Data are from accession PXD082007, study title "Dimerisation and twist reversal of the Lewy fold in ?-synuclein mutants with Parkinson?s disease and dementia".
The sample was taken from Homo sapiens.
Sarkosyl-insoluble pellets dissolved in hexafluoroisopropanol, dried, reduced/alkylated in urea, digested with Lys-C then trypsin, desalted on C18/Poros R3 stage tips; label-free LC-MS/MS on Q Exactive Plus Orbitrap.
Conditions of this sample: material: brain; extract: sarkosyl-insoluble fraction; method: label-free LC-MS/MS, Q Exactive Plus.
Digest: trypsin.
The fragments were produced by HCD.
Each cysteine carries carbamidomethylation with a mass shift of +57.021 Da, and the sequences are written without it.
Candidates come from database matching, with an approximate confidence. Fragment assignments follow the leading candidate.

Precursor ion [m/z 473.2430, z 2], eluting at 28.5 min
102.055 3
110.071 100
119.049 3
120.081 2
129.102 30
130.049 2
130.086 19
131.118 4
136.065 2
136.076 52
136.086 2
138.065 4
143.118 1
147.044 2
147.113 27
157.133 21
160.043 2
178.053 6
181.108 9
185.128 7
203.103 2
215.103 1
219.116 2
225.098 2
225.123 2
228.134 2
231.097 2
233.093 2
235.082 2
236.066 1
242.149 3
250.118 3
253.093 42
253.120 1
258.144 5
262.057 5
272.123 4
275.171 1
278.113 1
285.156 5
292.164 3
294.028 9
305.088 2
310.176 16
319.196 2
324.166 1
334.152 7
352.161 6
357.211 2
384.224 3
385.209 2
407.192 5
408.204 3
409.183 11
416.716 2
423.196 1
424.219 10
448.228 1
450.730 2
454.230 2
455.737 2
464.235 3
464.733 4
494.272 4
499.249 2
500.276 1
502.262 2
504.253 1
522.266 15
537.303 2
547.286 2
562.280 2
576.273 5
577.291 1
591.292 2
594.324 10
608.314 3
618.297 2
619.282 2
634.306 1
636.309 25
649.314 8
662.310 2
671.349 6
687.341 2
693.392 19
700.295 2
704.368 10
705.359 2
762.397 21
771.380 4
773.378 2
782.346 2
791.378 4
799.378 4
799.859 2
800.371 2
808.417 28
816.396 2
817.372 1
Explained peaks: 147.113 y1 +K | 310.176 y2 +Y | 424.219 y3 +N | 537.303 y4 +L | 594.324 y5 +G | 693.392 y6 +V | 808.417 y7 +D | 253.093 b2 +HD | 352.161 b3 +V | 409.183 b4 +G | 522.266 b5 +L | 636.309 b6 +N | 799.378 b7 +Y | 129.102 y1-H2O | 130.086 y1-NH3 | 292.164 y2-H2O | 407.192 y3-NH3 | 235.082 b2-H2O | 334.152 b3-H2O | 504.253 b5-H2O | 618.297 b6-H2O | 619.282 b6-NH3 | 782.346 b7-NH3 | 225.098 a2 | 324.166 a3 | 494.272 a5 | 608.314 a6 | 771.380 a7 | 464.235 prec-H2O^2 | 464.733 prec-NH3^2 | 215.103 int DV | 228.134 int LN | 250.118 int NY-CO | 272.123 int DVG | 278.113 int NY | 285.156 int GLN | 384.224 int VGLN | 385.209 int DVGL | 110.071 H immonium | 136.076 Y immonium
Assignment: HDVGLNYK
Confidence: almost certain
Alternatives: none found
PTMs: none
Theoretical neutral mass: 944.4716 Da
Precursor mass error: -0.1 ppm
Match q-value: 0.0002
From protein: Protein NDRG2 (NDRG2, Q9UN36)
Location: 69-76
Peptide ends: one end was not made by the enzyme
Order not fixed by the main ion series: none